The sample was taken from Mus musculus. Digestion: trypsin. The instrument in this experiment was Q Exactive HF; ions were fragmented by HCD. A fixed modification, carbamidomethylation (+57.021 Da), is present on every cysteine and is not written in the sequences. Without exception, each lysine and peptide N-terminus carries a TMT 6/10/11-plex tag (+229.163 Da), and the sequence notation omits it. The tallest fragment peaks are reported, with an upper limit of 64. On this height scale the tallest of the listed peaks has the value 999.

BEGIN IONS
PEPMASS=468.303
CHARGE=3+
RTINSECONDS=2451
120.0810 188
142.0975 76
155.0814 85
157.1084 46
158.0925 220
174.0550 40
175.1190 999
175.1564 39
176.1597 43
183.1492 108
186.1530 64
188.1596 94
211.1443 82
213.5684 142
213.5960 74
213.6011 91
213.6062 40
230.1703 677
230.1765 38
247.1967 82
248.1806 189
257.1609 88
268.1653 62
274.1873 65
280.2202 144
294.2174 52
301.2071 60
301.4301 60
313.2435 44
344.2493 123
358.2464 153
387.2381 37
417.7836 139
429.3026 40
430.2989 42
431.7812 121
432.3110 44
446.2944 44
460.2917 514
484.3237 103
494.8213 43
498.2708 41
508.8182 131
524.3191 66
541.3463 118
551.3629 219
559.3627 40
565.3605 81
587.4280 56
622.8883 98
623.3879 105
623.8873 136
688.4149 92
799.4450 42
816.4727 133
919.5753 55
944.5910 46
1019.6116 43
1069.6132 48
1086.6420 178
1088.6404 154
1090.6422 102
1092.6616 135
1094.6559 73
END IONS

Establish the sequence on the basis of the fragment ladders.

Given a precursor m/z of 468.303 and a charge of 3+, the neutral mass equals 1401.887 Da.

y ions in order from the C-terminus, measured from water plus a proton (19.018):
y1 175.1190: +156.1012 = R
y2 274.1873: +99.0683 = V
y4 484.3237: +210.1364 = a gap consistent with L/I + P
y5 541.3463: +57.0226 = G
y6 688.4149: +147.0686 = F
y7 816.4727: +128.0578 = Q
The gap from the last y ion to the whole peptide (MH+) is 586.42, which corresponds to K(+229.16) with the terminal +229.16

b series | from N-terminus | start H+ (1.007):
b1 587.4280: +586.4207 = K(+229.16) with the terminal +229.16
b(n) 919.5753: +332.1473 = a gap, left open

What the steps support is KQFG{210.1364}VR; they leave the rest open.

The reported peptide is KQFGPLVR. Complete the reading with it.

Gap 210.1364 -> PL (210.137)
The whole peptide comes to 1401.886 Da, against 1401.887 measured.

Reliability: very high, 99%
Fragment matches: 175.1190: y(1) +R; 274.1873: y(2) +V; 484.3237: y(4) +PL; 541.3463: y(5) +G; 688.4149: y(6) +F; 816.4727: y(7) +Q; 587.4280: b(1) +K; 294.2174: b(1)++; 358.2464: b(2)++ +Q; 431.7812: b(3)++ +F; 919.5753: b(4) +G; 460.2917: b(4)++; 508.8182: b(5)++ +P; 565.3605: b(6)++ +L; 157.1084: y(1)-H2O; 158.0925: y(1)-NH3; 257.1609: y(2)-NH3; 524.3191: y(5)-NH3; 799.4450: y(7)-NH3; 155.0814: int(GP); 183.1492: int(PL-CO); 211.1443: int(PL); 268.1653: int(GPL); 120.0810: Imm-F; 230.1703: intact tag